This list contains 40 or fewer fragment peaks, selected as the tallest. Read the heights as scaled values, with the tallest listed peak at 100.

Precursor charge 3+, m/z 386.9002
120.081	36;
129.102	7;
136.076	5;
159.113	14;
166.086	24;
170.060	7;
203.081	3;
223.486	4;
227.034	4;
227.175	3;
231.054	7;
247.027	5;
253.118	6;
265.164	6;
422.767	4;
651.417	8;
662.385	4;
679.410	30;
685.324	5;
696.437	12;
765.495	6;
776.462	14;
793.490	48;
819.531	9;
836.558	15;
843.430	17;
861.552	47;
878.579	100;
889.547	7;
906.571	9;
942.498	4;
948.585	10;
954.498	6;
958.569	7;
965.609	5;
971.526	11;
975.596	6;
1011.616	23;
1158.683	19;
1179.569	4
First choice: RLRRGGPISF
Probability: 90%
Mods: none | Formula: C51H87N19O12 | Error: +0.5 ppm | Explained intensity: 56% | Protein: Myosin-10 (MYH10, P35580) | Order not fixed by the main ion series: R1-G6
Ion assignments: y1 at 166.086, y2 at 253.118, b6 at 696.437, b7 at 793.490, b8 at 906.571, b6-NH3 at 679.410, b7-NH3 at 776.462, b8-NH3 at 889.547, b9-H2O at 975.596, a7 at 765.495, a8 at 878.579, prec at 1158.683, imm(F) at 120.081

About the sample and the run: The sample derives from Homo sapiens. Conditions of this sample: material: lung tumor tissue; clinical group: non-small cell lung carcinoma; extract: MHC class I immunoprecipitation (W6/32), eluted peptides. No protease digestion was performed before the peptides were measured. The mass spectrometer used for acquisition was orbitrap.